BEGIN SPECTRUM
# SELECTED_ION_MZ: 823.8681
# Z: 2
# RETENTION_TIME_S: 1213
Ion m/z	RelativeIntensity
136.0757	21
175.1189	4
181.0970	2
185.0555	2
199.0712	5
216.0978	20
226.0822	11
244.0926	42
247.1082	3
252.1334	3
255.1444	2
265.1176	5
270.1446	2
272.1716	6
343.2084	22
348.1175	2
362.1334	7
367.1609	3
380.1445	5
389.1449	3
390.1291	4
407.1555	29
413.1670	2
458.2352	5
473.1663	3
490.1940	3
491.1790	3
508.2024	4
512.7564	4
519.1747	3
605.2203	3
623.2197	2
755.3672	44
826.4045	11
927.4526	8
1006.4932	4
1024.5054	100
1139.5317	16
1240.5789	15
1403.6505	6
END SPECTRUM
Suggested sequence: NEYTDPTAPAEDAPR - 99%
Molecular formula: C69H103N19O28 | Calculated mass: 1645.7220 Da | Precursor error: -0.2 ppm | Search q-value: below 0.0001 | Order not shown by the fragments: N1-E2, P9-E11
Assigned peaks: 136.08 immonium Y | 175.12 y1 | 216.10 a2 | 226.08 b2-H2O | 244.09 b2 | 247.11 int YT-H2O | 252.13 int PTA-H2O | 255.14 y2-NH3 | 265.12 int YT | 270.14 int PTA | 272.17 y2 | 343.21 y3 | 362.13 int YTD-H2O | 380.14 int YTD | 389.14 b3-H2O | 390.13 b3-NH3 | 407.16 b3 | 413.17 int PAED | 458.24 y4 | 490.19 b4-H2O | 491.18 b4-NH3 | 508.20 b4 | 512.76 y10^2 | 605.22 b5-H2O | 755.37 y7 | 826.40 y8 | 927.45 y9 | 1006.49 y10-H2O | 1024.51 y10 | 1139.53 y11 | 1240.58 y12 | 1403.65 y13

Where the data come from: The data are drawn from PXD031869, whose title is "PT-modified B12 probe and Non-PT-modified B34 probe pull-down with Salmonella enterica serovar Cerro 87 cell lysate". Taxon: Salmonella enterica subsp. enterica serovar Cerro. The sample: strain: Cerro 87; material: cell lysate pull-down; medium: LB; treatment: PT-modified DNA probe B12 pull-down. For digestion, trypsin was used. These spectra were measured on Q Exactive.